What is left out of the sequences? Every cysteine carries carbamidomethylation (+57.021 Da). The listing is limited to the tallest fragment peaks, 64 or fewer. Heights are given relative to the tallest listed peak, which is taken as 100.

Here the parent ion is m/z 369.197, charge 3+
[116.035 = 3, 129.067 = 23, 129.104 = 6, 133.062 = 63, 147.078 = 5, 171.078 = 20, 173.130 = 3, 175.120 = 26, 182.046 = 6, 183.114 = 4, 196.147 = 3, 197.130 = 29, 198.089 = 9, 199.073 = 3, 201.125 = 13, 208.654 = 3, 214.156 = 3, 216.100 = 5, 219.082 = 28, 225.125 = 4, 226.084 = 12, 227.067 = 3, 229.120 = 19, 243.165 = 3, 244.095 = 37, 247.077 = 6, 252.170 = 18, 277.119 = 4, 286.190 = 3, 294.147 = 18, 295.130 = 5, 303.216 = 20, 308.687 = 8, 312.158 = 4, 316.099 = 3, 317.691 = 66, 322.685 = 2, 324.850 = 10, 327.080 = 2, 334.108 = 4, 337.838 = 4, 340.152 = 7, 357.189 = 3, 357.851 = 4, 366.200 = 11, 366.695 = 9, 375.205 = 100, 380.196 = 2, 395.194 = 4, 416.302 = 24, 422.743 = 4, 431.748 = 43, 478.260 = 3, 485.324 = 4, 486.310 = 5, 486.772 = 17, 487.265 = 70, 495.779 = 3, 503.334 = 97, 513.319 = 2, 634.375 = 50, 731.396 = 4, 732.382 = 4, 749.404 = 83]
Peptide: N[Deamidated]QIDMSLKR
Est. probability: 0.95
Close rivals: NQ[Deamidated]IDMSLKR - 0.05
The peaks do not settle the modification site.
Modified residues: deamidation on N1; Calculated mass: 1104.5597 Da; Share of listed intensity explained: 77%; From protein: Glomulin (GLMN, Q92990); Species: Homo sapiens; Precursor neutral mass: 1104.569 Da; Order not shown by the fragments: none
Assignments (best match):
173.130  internal SL-CO
175.120  y1
183.114  internal SL-H2O
201.125  internal SL
208.654  y3++
216.100  a2
219.082  internal MS
226.084  b2-H2O
227.067  b2-NH3
229.120  internal ID
243.165  y4-H2O++
244.095  b2
247.077  internal DM
252.170  y4++
286.190  y2-NH3
303.216  y2
308.687  y5-H2O++
316.099  internal DMS-H2O
317.691  y5++
334.108  internal DMS
340.152  b3-NH3
366.200  y6-H2O++
366.695  y6-NH3++
375.205  y6++
416.302  y3
422.743  y7-H2O++
431.748  y7++
485.324  y4-H2O
486.310  y4-NH3
486.772  y8-H2O++
487.265  y8-NH3++
495.779  y8++
503.334  y4
634.375  y5
731.396  y6-H2O
732.382  y6-NH3
749.404  y6

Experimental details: The specimen is from Homo sapiens. For digestion, trypsin was used. Fragmentation: HCD.